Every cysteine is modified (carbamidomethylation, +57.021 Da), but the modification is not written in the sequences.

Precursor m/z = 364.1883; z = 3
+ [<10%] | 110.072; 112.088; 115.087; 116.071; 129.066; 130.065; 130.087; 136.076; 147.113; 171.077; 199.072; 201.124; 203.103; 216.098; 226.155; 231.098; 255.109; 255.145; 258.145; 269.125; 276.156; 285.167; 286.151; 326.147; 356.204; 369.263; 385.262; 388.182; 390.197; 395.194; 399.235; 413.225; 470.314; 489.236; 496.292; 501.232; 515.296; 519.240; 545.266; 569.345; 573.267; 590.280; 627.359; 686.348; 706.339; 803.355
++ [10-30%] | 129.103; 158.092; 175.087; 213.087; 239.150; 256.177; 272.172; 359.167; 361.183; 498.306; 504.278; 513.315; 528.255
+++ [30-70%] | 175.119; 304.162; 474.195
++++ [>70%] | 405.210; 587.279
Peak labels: 175.119 y1, 304.162 y2, 405.210 y3, 504.278 y4, 706.339 y6, 489.236 y8^2+, 587.279 b5, 686.348 b6, 158.092 y1-NH3, 286.151 y2-H2O, 388.182 y3-NH3, 201.124 a2, 203.103 internal TE-CO, 213.087 internal TE-H2O, 231.098 internal TE, 359.167 internal DRS, 474.195 internal DRSD, 112.088 imm R-NH3
Matches:
- LDRSDVTER - 99%
Precursor error: +1.5 ppm
Bonds covered: 6 of 8
Protein: Lon protease homolog 2, peroxisomal (LONP2, Q86WA8)
Organism: Homo sapiens
Precursor neutral mass: 1089.543 Da
Order taken from the database: D2-R3, S4-D5

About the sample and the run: Biological source: Homo sapiens. Recorded for this sample: strain: HEK293T; material: cells; method: Q Exactive, data-dependent MS/MS. Proteolysis was carried out with trypsin. The fragments were produced by HCD.